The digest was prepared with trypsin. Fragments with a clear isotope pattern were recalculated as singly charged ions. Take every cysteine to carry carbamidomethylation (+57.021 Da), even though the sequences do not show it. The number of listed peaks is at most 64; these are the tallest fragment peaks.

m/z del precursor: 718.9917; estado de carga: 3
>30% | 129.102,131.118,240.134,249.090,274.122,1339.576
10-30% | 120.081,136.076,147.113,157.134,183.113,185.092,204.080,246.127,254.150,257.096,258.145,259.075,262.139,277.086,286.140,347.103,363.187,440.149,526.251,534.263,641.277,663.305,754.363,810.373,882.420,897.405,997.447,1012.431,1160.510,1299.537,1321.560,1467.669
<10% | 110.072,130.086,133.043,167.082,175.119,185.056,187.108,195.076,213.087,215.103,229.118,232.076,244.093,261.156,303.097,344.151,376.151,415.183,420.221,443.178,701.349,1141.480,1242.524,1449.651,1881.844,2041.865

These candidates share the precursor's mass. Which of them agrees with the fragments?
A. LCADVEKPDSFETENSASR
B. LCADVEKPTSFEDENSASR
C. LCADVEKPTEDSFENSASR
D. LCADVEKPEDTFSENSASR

The answer is LCADVEKPTEDSFENSASR, option C. Matched fragment ions of the b and y series: 10 for A, 11 for B, 14 for C and 11 for D.

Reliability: confident, 99%
Annotation: y_12 = 1339.576; b_2 = 274.122; y_8 = 897.405; y_13 = 1467.669; y_5 = 534.263; int. CAD = 347.103; y_6 = 663.305; int. ADV = 286.140; imm. F = 120.081; y_12-H2O = 1321.560; y_9 = 1012.431; a_2 = 246.127; y_7 = 810.373; y_1 = 175.119; y_10 = 1141.480; imm. C(cam) = 133.043; y_17 = 1881.844; y_11 = 1242.524; int. ADVE = 415.183; y_4 = 420.221; y_18 = 2041.865; int. PTED = 443.178; y_13-H2O = 1449.651